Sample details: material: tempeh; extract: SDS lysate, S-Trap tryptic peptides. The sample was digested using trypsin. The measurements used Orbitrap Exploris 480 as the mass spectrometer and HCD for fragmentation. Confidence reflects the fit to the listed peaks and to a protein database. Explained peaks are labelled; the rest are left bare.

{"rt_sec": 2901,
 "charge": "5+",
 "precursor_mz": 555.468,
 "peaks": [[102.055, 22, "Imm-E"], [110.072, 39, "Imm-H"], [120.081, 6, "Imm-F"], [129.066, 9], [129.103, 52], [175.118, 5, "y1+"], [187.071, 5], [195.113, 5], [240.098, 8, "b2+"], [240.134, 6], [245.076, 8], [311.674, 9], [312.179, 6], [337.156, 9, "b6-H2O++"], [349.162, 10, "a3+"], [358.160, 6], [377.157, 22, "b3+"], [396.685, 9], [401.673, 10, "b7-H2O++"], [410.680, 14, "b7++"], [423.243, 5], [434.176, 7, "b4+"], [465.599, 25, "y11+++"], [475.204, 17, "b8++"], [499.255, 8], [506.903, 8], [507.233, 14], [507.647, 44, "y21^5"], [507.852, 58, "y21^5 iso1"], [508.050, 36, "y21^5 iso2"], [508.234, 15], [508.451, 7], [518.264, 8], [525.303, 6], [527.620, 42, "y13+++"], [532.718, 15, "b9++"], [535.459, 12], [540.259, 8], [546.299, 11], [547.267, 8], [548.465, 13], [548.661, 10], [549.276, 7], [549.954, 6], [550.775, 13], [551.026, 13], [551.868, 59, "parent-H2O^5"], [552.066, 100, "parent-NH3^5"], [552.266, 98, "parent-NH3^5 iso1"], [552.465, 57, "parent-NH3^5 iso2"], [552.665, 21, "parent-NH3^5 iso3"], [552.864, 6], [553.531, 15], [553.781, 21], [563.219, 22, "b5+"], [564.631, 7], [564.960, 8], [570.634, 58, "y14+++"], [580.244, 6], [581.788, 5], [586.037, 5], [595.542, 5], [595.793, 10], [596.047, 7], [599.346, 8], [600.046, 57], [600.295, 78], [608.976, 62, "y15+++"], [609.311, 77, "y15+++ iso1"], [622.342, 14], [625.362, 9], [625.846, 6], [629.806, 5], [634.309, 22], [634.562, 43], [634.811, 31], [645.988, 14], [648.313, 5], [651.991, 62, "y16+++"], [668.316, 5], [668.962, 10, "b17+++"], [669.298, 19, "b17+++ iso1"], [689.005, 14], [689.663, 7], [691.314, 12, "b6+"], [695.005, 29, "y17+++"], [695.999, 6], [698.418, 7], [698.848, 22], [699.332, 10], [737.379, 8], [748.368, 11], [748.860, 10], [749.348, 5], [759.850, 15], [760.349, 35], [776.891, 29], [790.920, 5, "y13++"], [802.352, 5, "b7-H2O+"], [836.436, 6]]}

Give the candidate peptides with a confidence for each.
[-17.0265]-QQHGEKEEDEGEQPRPFPFPRPR (0.99)